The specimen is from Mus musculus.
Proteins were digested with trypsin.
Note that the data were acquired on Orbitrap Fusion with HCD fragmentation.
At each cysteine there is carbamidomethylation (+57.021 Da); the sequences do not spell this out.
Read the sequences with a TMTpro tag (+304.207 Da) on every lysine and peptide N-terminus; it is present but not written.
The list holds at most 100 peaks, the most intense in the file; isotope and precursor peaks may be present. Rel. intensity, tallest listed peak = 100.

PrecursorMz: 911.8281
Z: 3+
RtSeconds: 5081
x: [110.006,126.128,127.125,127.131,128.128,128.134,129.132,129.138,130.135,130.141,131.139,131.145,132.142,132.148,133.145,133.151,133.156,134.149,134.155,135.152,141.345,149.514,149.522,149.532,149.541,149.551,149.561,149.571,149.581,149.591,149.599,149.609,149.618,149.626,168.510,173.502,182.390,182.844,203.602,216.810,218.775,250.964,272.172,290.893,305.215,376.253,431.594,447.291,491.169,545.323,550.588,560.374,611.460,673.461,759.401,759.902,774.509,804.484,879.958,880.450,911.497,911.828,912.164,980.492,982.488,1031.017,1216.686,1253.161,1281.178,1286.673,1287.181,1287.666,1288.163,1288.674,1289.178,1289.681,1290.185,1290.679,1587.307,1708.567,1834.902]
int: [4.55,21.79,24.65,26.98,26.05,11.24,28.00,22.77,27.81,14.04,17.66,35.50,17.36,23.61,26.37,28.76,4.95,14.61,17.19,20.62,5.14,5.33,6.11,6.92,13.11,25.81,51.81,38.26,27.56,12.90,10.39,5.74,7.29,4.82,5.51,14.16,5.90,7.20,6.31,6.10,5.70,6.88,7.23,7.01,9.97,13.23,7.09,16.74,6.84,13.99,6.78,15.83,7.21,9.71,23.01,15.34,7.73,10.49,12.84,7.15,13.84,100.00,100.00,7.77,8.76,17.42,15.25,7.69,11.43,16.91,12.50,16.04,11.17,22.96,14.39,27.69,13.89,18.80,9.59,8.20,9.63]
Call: AALLTQQADSPEDREPQQK
ID confidence: good
Precursor error: +1.3 ppm
Explained intensity: 57%
Cleavages seen: 7 of 18
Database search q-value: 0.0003
From protein: Zinc phosphodiesterase ELAC protein 2 (Elac2, Q80Y81)
Protein's organism: Mus musculus
Observed mass: 2732.462 Da
Fragment annotation:
m/z 911.828: precursor+++
m/z 912.164: precursor+++ iso1
m/z 131.145: tag reporter
m/z 133.151: tag reporter
m/z 129.132: tag reporter
m/z 130.135: tag reporter
m/z 127.131: tag reporter
m/z 133.145: tag reporter
m/z 128.128: tag reporter
m/z 127.125: tag reporter
m/z 132.148: tag reporter
m/z 759.401: y10++
m/z 129.138: tag reporter
m/z 126.128: tag reporter
m/z 135.152: tag reporter
m/z 131.139: tag reporter
m/z 1031.017: y15++
m/z 132.142: tag reporter
m/z 134.155: tag reporter
m/z 447.291: b2+
m/z 560.374: b3+
m/z 759.902: y10++ iso1
m/z 1216.686: b9+
m/z 134.149: tag reporter
m/z 130.141: tag reporter
m/z 545.323: y6++
m/z 376.253: b1+
m/z 128.134: tag reporter
m/z 305.215: cleaved tag
m/z 673.461: b4+
m/z 980.492: y14++
m/z 774.509: b5+
m/z 133.156: tag reporter